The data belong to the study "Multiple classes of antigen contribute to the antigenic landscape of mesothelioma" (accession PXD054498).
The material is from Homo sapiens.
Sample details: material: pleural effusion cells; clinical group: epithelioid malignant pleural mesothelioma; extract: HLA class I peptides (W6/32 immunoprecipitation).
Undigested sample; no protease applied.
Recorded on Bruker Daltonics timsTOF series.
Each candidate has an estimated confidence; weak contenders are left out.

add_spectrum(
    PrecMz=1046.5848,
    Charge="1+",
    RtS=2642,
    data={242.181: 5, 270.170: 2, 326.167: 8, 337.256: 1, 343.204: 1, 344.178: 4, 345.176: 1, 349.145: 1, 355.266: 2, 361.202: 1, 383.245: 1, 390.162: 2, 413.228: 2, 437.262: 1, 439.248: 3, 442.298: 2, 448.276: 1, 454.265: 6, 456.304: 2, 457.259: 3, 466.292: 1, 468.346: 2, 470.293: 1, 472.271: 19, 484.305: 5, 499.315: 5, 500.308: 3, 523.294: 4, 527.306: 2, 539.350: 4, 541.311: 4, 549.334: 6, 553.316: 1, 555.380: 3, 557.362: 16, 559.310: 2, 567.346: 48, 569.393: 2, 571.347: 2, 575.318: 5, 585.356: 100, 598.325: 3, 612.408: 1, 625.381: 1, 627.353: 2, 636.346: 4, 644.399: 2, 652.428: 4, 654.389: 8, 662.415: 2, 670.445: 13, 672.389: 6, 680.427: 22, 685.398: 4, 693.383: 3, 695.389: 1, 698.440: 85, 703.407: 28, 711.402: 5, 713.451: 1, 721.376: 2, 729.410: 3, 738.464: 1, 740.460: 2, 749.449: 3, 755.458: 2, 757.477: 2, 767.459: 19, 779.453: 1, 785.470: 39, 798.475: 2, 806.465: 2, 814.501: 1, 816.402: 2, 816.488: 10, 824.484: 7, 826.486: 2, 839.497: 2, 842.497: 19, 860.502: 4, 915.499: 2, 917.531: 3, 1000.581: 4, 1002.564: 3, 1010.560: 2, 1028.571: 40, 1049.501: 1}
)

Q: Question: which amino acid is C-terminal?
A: That is tryptophan (W).

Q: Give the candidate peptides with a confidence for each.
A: {"ETLKLISGW": "99%"}

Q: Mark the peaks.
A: {"b5": 585.356, "b6": 698.440, "b5-H2O": 567.346, "parent-H2O": 1028.571, "b7": 785.470, "y6": 703.407, "b6-H2O": 680.427, "b4": 472.271, "b7-H2O": 767.459, "b8": 842.497, "a5": 557.362, "a6": 670.445, "y7": 816.488, "b8-H2O": 824.484, "b4-H2O": 454.265, "y5": 575.318, "internal LK": 242.181, "b3": 344.178, "y6-H2O": 685.398, "y8": 917.531, "internal KLIS": 442.298, "a7": 757.477, "internal LKLI": 468.346, "internal LKL": 355.266, "y7-H2O": 798.475, "y3": 349.145, "a8": 814.501, "b3 isotope": 345.176}